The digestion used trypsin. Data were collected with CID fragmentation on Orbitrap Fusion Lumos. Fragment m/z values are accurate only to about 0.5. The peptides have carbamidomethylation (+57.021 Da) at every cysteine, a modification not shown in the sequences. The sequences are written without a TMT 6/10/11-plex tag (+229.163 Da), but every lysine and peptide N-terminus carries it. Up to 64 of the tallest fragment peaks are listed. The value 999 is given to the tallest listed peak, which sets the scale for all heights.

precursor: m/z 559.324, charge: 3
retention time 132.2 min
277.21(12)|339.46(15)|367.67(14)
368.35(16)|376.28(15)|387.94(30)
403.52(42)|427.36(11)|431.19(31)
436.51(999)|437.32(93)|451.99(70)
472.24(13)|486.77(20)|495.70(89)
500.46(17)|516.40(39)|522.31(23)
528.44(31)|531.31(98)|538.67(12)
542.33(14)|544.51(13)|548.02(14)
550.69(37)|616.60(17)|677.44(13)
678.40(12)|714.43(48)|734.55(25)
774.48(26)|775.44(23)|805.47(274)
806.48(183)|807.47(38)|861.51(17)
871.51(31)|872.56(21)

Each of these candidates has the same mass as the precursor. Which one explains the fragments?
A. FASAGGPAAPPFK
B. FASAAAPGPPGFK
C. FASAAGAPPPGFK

C - FASAAGAPPPGFK. Per candidate, the matched b and y ions number 1 for A, 6 for B and 11 for C.

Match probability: 99%
Peak identities: 774.48 y5+; 387.94 y5++; 871.51 y6+; 436.51 y6++; 734.55 b6+; 805.47 b7+; 403.52 b7++; 451.99 b8++; 806.48 b7+ isotope; 872.56 y6+ isotope